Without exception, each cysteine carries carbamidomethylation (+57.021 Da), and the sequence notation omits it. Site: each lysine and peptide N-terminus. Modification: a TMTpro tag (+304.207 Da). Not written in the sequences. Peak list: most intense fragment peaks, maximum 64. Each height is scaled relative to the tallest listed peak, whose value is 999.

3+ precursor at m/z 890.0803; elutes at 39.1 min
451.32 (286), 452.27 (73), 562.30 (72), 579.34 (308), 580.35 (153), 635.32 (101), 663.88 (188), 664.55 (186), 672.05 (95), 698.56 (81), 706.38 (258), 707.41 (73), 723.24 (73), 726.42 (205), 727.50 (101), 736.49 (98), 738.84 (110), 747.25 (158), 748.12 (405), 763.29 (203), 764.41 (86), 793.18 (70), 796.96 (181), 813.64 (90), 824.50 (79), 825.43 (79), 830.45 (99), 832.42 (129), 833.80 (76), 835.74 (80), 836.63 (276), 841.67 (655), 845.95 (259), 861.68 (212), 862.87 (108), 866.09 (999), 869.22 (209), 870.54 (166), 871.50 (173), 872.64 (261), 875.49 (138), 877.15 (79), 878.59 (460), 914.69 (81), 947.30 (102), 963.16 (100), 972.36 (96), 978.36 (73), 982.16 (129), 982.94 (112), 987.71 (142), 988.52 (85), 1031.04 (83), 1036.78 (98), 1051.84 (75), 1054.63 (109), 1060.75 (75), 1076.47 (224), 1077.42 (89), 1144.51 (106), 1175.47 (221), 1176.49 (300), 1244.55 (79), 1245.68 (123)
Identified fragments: 451.32 -> y1+ +K; 579.34 -> y2+ +Q; 726.42 -> y3+ +F; 870.54 -> y5+ +GS; 663.88 -> y9++; 747.25 -> y10++ +S(ph); 796.96 -> y11++ +V; 861.68 -> y12++ +E; 982.16 -> y15++ +GPS; 635.32 -> b4+; 706.38 -> b5+ +A; 763.29 -> b6+ +G; 1076.47 -> b9+ +PSE; 1175.47 -> b10+ +V; 672.05 -> b11++ +S(ph); 972.36 -> b17++; 562.30 -> y2-NH3+; 748.12 -> y11-H3PO4++; 1054.63 -> y18-H3PO4++; 1244.55 -> b11-H3PO4+; 1060.75 -> b19-H3PO4++; 832.42 -> a7+; 452.27 -> y1+ 13C; 580.35 -> y2+ 13C; 707.41 -> b5+ 13C; 727.50 -> y3+ 13C; 764.41 -> b6+ 13C; 1077.42 -> b9+ 13C
Match: SAGDAGPSEVS(ph)PEDDGSFQK, probability 0.99
PTMs: phosphorylation on S11; Formula: C97[13C]14H173N24[15N]4O45P; Calculated monoisotopic mass: 2667.2198 Da; Explained intensity: 42%; Backbone bonds with an ion: 11 of 19; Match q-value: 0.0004; Observed mass: 2667.219 Da; Order not shown by the fragments: S1-D4, P7-S8, P12-D15, G16-S17

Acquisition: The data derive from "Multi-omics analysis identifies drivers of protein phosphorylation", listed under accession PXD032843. The sample derives from Mus musculus. Conditions of this sample: strain: Collaborative Cross strains (mixed in multiplex); material: kidney; treatment: fasted 6 hours; extract: Fe-NTA phosphopeptide enrichment; multiplexed samples: male and female mice of 58 Collaborative Cross strains plus pooled reference. enzyme=trypsin. Fragmentation technique: CID. Fragment masses are of low resolution, good to about 0.5 m/z.